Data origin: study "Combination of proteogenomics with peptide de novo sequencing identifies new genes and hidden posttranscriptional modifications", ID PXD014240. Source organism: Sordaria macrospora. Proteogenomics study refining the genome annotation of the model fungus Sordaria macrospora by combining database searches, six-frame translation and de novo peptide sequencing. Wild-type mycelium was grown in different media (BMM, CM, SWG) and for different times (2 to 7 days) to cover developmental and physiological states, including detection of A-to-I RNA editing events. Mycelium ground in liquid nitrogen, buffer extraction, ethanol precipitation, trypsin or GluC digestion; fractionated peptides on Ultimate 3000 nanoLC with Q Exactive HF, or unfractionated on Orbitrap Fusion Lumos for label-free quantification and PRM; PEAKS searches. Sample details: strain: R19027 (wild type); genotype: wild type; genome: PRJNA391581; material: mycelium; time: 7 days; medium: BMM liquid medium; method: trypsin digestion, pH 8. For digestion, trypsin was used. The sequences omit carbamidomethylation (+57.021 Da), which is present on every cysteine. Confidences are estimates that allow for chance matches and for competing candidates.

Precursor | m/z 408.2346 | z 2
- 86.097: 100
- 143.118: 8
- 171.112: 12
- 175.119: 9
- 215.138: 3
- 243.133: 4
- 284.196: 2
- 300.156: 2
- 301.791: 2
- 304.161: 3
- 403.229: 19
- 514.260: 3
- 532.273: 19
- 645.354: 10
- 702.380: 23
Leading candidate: LGLEVER - 99%
Modified residues: none; Calculated mass: 814.4549 Da; Error: -0.3 ppm; Explained intensity: 99%; Bond coverage: 6 of 6; Source protein: Nicotinamide N-methyltransferase (SMACR_02565, A0A8S8ZHA8); Protein's organism: Sordaria macrospora; Neutral mass: 814.455 Da; Stretches of unproven order: none
Fragment annotation:
86.097 → immonium L/I
143.118 → a2
171.112 → b2
175.119 → y1
215.138 → LE-CO internal
243.133 → LE internal
284.196 → b3
300.156 → GLE internal
304.161 → y2
403.229 → y3
514.260 → y4-H2O
532.273 → y4
645.354 → y5
702.380 → y6